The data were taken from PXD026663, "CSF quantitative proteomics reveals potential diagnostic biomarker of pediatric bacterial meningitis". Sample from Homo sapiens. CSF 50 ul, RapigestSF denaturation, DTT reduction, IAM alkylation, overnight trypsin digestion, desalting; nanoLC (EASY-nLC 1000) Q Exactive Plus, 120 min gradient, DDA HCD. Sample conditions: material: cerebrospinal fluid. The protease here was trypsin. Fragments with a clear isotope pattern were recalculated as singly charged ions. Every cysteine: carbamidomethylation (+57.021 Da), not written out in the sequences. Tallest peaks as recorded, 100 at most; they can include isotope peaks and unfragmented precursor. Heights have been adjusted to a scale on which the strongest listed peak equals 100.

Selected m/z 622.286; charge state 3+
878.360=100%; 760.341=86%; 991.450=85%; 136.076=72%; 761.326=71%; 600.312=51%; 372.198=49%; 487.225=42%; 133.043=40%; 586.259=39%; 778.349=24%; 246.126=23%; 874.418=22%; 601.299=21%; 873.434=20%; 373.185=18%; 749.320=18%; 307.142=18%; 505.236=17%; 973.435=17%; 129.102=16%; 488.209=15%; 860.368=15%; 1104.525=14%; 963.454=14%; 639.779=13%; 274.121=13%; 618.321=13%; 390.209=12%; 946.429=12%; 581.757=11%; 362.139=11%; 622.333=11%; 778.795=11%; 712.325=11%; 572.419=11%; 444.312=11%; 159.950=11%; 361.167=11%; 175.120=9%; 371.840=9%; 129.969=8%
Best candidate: unknown